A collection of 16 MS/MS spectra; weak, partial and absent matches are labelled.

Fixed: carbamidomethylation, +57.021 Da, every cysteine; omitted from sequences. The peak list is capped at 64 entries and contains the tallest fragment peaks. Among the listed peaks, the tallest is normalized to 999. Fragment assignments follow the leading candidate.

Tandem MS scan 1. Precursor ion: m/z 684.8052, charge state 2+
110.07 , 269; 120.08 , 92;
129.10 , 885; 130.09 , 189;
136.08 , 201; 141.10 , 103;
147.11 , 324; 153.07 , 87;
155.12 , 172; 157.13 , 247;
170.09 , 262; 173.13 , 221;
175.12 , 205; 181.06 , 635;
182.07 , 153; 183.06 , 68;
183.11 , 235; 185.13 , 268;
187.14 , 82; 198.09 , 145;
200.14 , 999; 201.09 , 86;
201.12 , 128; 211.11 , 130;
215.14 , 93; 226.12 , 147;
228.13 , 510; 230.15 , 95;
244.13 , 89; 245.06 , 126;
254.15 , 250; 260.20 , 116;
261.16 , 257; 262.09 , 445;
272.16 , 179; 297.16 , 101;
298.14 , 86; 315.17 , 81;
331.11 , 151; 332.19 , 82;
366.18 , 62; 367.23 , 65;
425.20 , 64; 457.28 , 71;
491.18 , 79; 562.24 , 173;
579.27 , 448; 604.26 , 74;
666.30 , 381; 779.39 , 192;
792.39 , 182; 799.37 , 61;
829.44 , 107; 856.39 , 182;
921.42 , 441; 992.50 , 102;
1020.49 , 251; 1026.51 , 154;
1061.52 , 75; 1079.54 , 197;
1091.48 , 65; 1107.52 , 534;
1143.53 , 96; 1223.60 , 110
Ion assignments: y1-H2O (129.10); y1-NH3 (130.09); y1 (147.11); b2-CH4SO (198.09); b2-NH3 (245.06); y2 (260.20); b2 (262.09); b3-H2O (331.11); y8 (1020.49); y9 (1107.52)
Top candidate: M[Oxidation]NSMLEEEEIK (likely, 70%)
Observed mass: 1367.596 Da

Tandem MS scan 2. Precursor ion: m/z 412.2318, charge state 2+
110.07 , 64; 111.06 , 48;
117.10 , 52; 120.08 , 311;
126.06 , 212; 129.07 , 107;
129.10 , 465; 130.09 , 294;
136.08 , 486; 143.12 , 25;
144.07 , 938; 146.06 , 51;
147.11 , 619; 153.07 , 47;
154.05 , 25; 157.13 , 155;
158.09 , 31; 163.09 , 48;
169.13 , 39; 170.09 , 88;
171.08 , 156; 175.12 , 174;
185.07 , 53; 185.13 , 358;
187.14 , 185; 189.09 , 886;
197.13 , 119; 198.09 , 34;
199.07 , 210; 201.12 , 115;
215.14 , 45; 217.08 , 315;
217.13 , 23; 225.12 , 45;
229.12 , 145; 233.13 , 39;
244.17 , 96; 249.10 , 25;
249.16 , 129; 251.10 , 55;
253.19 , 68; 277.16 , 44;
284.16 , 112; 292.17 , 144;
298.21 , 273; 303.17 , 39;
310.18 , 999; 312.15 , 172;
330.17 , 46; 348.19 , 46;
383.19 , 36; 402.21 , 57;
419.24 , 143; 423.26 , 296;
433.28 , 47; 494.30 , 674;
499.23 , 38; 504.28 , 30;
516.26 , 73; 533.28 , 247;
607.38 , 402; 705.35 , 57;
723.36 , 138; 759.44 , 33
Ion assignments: y1-H2O (129.10); y1-NH3 (130.09); imm(Y) (136.08); y1 (147.11); internal LA-CO (157.13); internal LA (185.13); internal TL-CO (187.14); a2 (189.09); internal TL-H2O (197.13); b2-H2O (199.07); internal TL (215.14); b2 (217.08); internal LY-CO (249.16); internal LY (277.16); y2-H2O (292.17); internal LAL (298.21); y2 (310.18); b3-H2O (312.15); b3 (330.17); internal ALY (348.19); b4-H2O (383.19); y3 (423.26); y4 (494.30); y5 (607.38)
Top candidate: DTLALYK (very likely, 85%)
Chemical formula: C38H62N8O12; Explained intensity: 64%; Observed mass: 822.449 Da

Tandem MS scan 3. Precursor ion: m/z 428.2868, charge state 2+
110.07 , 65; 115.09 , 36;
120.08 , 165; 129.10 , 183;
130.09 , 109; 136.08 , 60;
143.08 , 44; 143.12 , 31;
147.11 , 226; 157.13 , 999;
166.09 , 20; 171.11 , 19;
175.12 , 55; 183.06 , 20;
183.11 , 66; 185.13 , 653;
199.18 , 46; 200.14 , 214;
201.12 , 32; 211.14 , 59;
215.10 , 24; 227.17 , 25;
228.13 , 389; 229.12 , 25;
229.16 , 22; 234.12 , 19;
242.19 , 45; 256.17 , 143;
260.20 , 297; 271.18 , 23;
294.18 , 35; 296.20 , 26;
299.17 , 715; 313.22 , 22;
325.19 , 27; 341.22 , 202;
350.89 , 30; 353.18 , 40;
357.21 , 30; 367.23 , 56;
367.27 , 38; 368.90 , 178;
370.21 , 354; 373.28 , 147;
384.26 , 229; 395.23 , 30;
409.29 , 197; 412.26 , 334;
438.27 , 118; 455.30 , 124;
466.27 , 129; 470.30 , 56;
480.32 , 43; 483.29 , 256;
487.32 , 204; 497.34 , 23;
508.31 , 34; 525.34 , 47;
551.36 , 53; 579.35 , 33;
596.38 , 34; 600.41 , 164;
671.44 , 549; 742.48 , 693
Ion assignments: internal AA-CO (115.09); y1-H2O (129.10); y1-NH3 (130.09); internal AA (143.08); y1 (147.11); a2 (157.13); b2 (185.13); internal IL-CO (199.18); internal LN-CO (200.14); internal IL (227.17); internal LN (228.13); y2-H2O (242.19); b3 (256.17); y2 (260.20); internal ALN (299.17); internal LNI (341.22); internal AALN (370.21); y3 (373.28); internal ALNI (412.26); a5 (455.30); b5-NH3 (466.27); y4-NH3 (470.30); b5 (483.29); y4 (487.32); b6-NH3 (579.35); b6 (596.38); y5 (600.41); y6 (671.44); y7 (742.48)
Top candidate: IAALNILK (near certain, 98%)
Chemical formula: C40H74N10O10; Explained intensity: 79%; Observed mass: 854.559 Da

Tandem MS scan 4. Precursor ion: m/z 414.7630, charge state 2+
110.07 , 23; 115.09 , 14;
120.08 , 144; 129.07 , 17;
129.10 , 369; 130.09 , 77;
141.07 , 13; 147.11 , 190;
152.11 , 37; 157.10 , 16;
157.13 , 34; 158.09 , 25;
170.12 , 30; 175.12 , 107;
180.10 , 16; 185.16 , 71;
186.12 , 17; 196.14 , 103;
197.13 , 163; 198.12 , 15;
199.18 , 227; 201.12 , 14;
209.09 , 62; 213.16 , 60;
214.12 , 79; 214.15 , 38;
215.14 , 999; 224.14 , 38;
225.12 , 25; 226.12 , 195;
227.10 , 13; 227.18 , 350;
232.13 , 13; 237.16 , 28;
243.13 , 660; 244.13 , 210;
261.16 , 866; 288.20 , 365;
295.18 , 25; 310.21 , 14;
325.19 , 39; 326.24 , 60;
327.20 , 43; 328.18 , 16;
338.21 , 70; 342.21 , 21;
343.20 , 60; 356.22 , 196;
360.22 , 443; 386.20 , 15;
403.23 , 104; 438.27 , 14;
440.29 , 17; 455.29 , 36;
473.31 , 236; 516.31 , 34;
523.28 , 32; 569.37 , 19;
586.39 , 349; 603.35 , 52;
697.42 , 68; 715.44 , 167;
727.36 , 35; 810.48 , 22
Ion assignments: y1-H2O (129.10); y1-NH3 (130.09); y1 (147.11); internal IV-CO (185.16); internal VN-CO (186.12); internal LI-CO (199.18); internal IV (213.16); internal VN (214.12); a2 (215.14); b2-H2O (225.12); internal LI (227.18); y4²⁺ (237.16); b2 (243.13); y2-NH3 (244.13); y2 (261.16); internal LIV (326.24); internal IVN (327.20); b3-H2O (338.21); y3-NH3 (343.20); b3 (356.22); y3 (360.22); internal LIVN (440.29); internal ELIV (455.29); y4 (473.31); y5-NH3 (569.37); y5 (586.39); y6-H2O (697.42); y6 (715.44)
Top candidate: IELIVNK (likely, 80%); else LELLVNK (long shot, 15%)
I/L variants: identical fragment masses.
Observed mass: 827.511 Da

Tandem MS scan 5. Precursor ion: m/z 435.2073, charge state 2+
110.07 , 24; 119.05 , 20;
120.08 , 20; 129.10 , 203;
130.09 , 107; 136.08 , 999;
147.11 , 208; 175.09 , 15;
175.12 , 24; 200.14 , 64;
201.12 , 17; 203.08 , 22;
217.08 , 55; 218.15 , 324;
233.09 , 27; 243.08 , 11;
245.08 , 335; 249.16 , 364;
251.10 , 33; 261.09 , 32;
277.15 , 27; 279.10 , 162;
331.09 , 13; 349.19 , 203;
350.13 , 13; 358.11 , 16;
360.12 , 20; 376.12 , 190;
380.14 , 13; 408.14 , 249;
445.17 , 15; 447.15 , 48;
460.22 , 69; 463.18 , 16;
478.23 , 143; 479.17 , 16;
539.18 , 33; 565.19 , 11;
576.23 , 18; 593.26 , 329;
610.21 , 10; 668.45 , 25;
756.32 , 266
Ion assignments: y1-H2O (129.10); y1-NH3 (130.09); imm(Y) (136.08); y1 (147.11); internal MA-CO (175.09); y2-H2O (200.14); y2-NH3 (201.12); internal MA (203.08); internal DE-CO (217.08); y2 (218.15); internal EM-CO (233.09); internal EM-H2O (243.08); internal DE (245.08); a2 (249.16); internal YD-CO (251.10); internal EM (261.09); b2 (277.15); internal YD (279.10); y3 (349.19); internal DEM-H2O (358.11); internal DEM (376.12); internal YDE (408.14); internal DEMA (447.15); y4-H2O (460.22); y4 (478.23); internal YDEM (539.18); y5-NH3 (576.23); y5 (593.26); y6 (756.32)
Top candidate: LYDEMAK (near certain, 98%)
Chemical formula: C38H60N8O13S; Explained intensity: 95%; Observed mass: 868.400 Da

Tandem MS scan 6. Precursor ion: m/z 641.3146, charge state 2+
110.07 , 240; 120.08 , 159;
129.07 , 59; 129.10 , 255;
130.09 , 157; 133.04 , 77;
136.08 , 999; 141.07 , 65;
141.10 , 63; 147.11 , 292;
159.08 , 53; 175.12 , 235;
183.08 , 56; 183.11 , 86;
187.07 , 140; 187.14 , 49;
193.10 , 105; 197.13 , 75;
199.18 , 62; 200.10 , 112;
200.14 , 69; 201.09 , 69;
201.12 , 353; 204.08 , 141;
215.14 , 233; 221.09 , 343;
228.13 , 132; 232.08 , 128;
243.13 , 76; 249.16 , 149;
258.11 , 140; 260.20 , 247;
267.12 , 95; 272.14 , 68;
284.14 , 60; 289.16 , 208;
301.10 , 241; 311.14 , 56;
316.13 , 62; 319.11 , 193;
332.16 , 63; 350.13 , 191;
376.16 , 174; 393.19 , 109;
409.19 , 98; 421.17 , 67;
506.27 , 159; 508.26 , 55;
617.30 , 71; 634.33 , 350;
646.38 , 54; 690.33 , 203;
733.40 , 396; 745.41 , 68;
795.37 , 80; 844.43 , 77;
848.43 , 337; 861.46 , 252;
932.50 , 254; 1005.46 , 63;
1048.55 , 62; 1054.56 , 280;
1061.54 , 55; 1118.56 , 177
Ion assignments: y1-H2O (129.10); y1-NH3 (130.09); imm(C(cam)) (133.04); imm(Y) (136.08); y1 (147.11); a2 (193.10); b2 (221.09); y8 (1061.54); y9 (1118.56)
Top candidate: YGRMWLACPK (long shot, 25%); else YGENNSRGEKK (long shot, 20%)
Another sequence also explains some of the peaks.
Observed mass: 1280.615 Da

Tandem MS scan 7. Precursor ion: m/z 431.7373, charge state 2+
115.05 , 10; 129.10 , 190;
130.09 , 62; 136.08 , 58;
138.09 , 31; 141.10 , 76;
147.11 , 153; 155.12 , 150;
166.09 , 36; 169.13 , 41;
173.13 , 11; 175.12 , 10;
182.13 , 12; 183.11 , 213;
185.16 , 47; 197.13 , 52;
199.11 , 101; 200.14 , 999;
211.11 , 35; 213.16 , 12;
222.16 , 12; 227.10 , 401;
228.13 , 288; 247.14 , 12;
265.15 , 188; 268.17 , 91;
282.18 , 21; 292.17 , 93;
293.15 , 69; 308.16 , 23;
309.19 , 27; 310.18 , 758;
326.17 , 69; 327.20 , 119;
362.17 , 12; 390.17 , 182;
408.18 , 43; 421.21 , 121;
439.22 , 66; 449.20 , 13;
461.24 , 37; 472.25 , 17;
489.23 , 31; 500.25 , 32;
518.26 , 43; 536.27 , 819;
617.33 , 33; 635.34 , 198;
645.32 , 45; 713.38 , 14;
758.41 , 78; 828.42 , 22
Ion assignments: y1-H2O (129.10); y1-NH3 (130.09); imm(Y) (136.08); y1 (147.11); internal VP-CO (169.13); internal LV-CO (185.16); internal VP (197.13); internal PE-CO (199.11); a2 (200.14); b2-NH3 (211.11); internal LV (213.16); internal PE (227.10); b2 (228.13); y2-H2O (292.17); y2-NH3 (293.15); internal VPE-H2O (308.16); b3-H2O (309.19); y2 (310.18); internal VPE (326.17); b3 (327.20); internal PEY (390.17); y3-H2O (421.21); y3 (439.22); internal VPEY (489.23); y4-H2O (518.26); y4 (536.27); y5-H2O (617.33); y5 (635.34)
Top candidate: NLVPEYK (very likely, 90%)
Chemical formula: C40H63N9O12; Explained intensity: 81%; Observed mass: 861.460 Da

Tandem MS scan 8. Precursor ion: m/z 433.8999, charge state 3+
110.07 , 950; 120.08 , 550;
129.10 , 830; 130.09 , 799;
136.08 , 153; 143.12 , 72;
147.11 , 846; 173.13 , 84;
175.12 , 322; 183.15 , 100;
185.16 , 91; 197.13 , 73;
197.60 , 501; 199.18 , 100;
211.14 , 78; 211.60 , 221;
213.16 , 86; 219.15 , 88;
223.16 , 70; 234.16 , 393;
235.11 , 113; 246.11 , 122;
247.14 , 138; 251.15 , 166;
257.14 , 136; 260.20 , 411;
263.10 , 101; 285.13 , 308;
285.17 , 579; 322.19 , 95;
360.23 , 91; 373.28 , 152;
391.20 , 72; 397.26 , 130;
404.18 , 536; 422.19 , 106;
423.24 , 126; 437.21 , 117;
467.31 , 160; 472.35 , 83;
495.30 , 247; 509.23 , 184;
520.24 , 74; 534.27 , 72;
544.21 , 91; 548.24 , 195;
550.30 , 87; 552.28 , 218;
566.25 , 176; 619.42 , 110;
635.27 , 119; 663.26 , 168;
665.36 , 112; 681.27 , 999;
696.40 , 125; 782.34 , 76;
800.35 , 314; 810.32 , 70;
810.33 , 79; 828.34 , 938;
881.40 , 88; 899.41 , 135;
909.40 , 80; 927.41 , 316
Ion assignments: nothing assigned
Top candidate: not identified
Observed mass: 1298.678 Da

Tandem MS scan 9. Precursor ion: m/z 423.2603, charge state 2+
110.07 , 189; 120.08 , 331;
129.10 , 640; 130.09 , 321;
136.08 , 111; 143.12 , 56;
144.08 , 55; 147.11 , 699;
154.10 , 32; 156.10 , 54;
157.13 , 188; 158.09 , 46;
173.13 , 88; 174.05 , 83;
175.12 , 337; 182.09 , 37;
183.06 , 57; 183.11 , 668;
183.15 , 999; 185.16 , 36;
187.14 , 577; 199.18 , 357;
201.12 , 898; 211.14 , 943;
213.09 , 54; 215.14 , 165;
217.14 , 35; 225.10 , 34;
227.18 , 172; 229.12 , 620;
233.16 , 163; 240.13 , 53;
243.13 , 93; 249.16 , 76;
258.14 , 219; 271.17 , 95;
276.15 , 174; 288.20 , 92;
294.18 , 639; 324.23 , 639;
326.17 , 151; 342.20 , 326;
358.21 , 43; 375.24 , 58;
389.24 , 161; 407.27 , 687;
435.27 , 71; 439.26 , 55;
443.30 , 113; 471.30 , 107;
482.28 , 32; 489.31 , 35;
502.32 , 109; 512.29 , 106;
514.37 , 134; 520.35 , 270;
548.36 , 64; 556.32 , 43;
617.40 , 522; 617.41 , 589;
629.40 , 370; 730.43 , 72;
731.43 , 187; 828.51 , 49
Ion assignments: imm(F) (120.08); y1-H2O (129.10); y1-NH3 (130.09); y1 (147.11); a2 (201.12); b2 (229.12); y2 (294.18); internal PIL (324.23); b3 (326.17); y3 (407.27); b4 (439.26); internal PILF (471.30); y4 (520.35); y5 (617.40)
Top candidate: LDPILFK (long shot, 35%); else IDPLLFK (long shot, 35%)
I/L variants: identical fragment masses.
Observed mass: 844.506 Da

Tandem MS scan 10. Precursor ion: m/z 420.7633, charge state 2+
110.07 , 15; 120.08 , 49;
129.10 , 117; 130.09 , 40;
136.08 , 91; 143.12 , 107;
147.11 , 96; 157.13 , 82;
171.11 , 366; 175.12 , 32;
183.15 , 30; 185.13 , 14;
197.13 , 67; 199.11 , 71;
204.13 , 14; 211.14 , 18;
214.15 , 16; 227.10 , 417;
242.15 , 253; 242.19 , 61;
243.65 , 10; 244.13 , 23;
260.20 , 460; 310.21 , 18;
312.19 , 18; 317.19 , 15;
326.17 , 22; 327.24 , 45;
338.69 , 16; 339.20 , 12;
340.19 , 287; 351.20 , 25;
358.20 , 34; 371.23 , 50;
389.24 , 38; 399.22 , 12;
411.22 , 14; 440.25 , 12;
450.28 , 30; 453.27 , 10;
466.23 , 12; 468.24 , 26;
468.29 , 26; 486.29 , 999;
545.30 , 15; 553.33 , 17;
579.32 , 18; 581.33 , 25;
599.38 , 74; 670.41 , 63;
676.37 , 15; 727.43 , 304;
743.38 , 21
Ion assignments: y1-H2O (129.10); y1-NH3 (130.09); a2 (143.12); y1 (147.11); internal AI-CO (157.13); b2 (171.11); internal IP-CO (183.15); internal AI (185.13); internal PE-CO (199.11); internal IP (211.14); a3 (214.15); internal PE (227.10); b3 (242.15); y2-H2O (242.19); y4²⁺ (243.65); y2 (260.20); internal GAIP (339.20); internal IPE (340.19); y3-H2O (371.23); y3 (389.24); internal AIPE (411.22); internal IPEL (453.27); y4-H2O (468.29); y4 (486.29); a6 (553.33); b6 (581.33); y5 (599.38); y6 (670.41); y7 (727.43)
Top candidate: LGAIPELK (near certain, 98%)
Chemical formula: C39H69N9O11; Explained intensity: 86%; Observed mass: 839.512 Da

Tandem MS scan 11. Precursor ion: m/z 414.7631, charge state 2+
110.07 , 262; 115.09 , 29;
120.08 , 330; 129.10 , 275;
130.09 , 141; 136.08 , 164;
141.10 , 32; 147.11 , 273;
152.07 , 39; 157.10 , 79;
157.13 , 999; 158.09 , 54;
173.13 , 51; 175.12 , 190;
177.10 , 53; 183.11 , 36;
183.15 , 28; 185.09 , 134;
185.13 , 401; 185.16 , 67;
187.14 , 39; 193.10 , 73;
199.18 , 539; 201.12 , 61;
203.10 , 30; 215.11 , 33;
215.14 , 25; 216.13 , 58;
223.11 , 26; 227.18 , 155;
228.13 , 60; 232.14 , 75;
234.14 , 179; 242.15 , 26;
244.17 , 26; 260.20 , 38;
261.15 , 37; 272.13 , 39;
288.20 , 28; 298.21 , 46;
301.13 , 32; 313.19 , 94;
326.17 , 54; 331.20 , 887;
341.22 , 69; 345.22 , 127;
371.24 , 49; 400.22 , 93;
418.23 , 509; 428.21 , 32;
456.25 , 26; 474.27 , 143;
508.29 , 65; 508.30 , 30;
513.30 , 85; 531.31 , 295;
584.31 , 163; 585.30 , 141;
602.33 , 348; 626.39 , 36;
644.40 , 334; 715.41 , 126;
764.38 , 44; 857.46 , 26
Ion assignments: y1-H2O (129.10); y1-NH3 (130.09); y1 (147.11); internal SP-CO (157.10); a2 (157.13); internal LS-CO (173.13); internal LS-H2O (183.11); internal SP (185.09); b2 (185.13); internal LI-CO (199.18); internal LS (201.12); y2-H2O (216.13); internal LI (227.18); y2 (234.14); internal SPS (272.13); b3 (298.21); y3-H2O (313.19); y3 (331.20); y4-H2O (400.22); y4 (418.23); y5-H2O (513.30); y5 (531.31); y6-H2O (626.39); y6 (644.40)
Top candidate: ALILSPSK (toss-up, 45%); else AILISPSK (toss-up, 45%)
I/L variants: identical fragment masses.
Observed mass: 827.512 Da

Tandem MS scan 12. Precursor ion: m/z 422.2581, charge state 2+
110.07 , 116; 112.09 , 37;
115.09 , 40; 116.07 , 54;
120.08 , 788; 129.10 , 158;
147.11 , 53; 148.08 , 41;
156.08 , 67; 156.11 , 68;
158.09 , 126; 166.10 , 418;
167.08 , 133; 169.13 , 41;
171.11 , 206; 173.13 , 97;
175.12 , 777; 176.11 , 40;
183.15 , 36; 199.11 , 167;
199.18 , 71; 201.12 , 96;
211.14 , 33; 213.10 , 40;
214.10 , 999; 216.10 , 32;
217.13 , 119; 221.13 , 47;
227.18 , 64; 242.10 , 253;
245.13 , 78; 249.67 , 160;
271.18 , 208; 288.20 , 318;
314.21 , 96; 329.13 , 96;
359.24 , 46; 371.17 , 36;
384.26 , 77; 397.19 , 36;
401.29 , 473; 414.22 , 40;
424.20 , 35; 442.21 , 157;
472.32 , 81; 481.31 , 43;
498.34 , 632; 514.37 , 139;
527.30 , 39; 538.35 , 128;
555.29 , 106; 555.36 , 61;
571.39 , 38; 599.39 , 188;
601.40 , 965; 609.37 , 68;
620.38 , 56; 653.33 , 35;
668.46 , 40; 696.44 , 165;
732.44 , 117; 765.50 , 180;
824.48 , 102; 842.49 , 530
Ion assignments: imm(R-NH3) (112.09); imm(F) (120.08); y1-NH3 (158.09); y1 (175.12); a2 (217.13); b2 (245.13); y4²⁺ (249.67); y2-NH3 (271.18); y2 (288.20); y3-NH3 (384.26); y3 (401.29); y4-NH3 (481.31); y4 (498.34); y5 (599.39); y6 (696.44)
Top candidate: FPTPILR (near certain, 98%)
Chemical formula: C41H66N10O9; Explained intensity: 39%; Observed mass: 842.502 Da

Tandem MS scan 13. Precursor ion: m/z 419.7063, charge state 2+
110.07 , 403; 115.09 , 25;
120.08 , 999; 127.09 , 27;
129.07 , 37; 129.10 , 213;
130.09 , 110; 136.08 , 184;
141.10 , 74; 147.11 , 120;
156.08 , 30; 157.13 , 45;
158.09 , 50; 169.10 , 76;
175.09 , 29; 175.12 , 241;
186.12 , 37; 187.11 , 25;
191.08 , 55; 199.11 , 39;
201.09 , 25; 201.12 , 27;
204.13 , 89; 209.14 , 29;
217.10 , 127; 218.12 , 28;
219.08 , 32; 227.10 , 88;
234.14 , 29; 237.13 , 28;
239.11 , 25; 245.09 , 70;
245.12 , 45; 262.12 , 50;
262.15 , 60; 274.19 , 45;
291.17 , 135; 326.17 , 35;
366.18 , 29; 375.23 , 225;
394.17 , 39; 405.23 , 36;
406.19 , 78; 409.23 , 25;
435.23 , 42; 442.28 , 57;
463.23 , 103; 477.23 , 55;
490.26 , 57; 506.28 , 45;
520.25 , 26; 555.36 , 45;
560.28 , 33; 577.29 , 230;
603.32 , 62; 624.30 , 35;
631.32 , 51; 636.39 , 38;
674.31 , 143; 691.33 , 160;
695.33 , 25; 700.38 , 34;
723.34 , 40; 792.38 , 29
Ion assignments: imm(F) (120.08); y1-NH3 (158.09); y1 (175.12); internal LS (201.12); b2-NH3 (245.09); y2-NH3 (245.12); b2 (262.12); y2 (262.15); y3 (375.23); y4 (490.26); y5 (577.29); y6-NH3 (674.31); y6 (691.33)
Top candidate: FNSDLSR (near certain, 98%)
Chemical formula: C35H55N11O13; Explained intensity: 43%; Observed mass: 837.398 Da

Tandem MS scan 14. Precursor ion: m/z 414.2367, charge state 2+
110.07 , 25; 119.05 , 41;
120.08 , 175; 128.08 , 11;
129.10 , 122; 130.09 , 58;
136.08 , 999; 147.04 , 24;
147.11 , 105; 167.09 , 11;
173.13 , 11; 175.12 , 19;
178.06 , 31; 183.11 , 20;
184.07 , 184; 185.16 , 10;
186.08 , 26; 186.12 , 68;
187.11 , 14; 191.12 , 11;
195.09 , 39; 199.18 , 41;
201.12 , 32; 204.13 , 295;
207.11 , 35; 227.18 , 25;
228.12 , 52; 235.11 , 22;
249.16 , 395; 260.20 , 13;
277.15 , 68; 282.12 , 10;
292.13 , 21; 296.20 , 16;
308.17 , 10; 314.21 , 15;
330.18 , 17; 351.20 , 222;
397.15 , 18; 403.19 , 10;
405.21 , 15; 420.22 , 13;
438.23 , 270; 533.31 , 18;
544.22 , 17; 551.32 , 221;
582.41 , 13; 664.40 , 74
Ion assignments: imm(F) (120.08); y1-H2O (129.10); y1-NH3 (130.09); imm(Y) (136.08); y1 (147.11); internal IS-CO (173.13); internal IS-H2O (183.11); y2-H2O (186.12); y2-NH3 (187.11); internal LI-CO (199.18); internal IS (201.12); y2 (204.13); internal SF-CO (207.11); internal LI (227.18); internal SF (235.11); a2 (249.16); b2 (277.15); internal SFG (292.13); internal LIS-H2O (296.20); internal LIS (314.21); y3 (351.20); internal ISFG (405.21); y4-H2O (420.22); y4 (438.23); y5-H2O (533.31); y5 (551.32); y6 (664.40)
Top candidate: YLISFGK (near certain, 98%)
Chemical formula: C41H62N8O10; Explained intensity: 85%; Observed mass: 826.459 Da

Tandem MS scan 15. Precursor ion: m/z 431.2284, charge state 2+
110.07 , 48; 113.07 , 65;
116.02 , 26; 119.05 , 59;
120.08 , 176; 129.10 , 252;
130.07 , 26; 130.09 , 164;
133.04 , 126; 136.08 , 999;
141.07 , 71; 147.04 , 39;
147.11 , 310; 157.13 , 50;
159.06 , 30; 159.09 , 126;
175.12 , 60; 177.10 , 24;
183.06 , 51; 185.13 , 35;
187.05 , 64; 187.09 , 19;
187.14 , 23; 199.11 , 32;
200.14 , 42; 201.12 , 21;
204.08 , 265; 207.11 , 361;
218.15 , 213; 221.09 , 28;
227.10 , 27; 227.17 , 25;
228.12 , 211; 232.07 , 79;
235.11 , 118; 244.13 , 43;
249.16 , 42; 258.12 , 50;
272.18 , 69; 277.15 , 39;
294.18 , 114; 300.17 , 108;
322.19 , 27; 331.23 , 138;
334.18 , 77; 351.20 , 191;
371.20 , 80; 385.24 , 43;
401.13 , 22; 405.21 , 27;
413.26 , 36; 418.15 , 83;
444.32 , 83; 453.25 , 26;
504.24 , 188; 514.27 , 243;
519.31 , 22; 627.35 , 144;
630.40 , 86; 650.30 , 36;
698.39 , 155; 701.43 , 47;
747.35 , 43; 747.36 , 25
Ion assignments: imm(F) (120.08); y1-H2O (129.10); y1-NH3 (130.09); imm(Y) (136.08); y1 (147.11); internal AI-CO (157.13); internal AI (185.13); a2 (207.11); internal YG (221.09); b2 (235.11); y2-NH3 (277.15); y2 (294.18); y3-NH3 (334.18); y3 (351.20); internal AIYG (405.21); y4 (514.27); y5 (627.35); y6 (698.39)
Top candidate: YAIYGFK (near certain, 98%)
Chemical formula: C44H60N8O10; Explained intensity: 53%; Observed mass: 860.442 Da

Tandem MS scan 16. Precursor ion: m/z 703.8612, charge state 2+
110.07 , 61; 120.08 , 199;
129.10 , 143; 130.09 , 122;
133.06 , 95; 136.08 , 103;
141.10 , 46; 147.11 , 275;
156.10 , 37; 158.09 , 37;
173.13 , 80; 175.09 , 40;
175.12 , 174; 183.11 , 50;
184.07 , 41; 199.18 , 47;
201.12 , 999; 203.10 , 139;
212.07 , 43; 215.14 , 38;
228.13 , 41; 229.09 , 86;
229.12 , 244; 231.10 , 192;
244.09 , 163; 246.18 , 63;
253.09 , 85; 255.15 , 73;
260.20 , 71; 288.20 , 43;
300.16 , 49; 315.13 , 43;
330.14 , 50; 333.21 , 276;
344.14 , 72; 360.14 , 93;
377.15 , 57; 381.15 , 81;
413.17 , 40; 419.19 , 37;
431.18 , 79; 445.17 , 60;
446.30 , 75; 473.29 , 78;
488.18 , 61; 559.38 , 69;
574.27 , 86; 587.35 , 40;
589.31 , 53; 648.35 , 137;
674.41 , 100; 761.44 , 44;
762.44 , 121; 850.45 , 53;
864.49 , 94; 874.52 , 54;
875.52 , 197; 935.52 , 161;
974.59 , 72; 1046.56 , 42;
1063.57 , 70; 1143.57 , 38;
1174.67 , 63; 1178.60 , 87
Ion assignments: nothing assigned
Top candidate: none found
Observed mass: 1405.708 Da

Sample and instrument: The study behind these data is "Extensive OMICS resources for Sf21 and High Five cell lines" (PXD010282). The study covers Spodoptera frugiperda and Trichoplusia ni. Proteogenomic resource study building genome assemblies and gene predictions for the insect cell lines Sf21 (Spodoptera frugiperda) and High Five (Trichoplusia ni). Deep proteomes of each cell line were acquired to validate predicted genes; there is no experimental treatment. The peptides result from digestion with trypsin. Note that fragments of known charge are reported as if singly charged.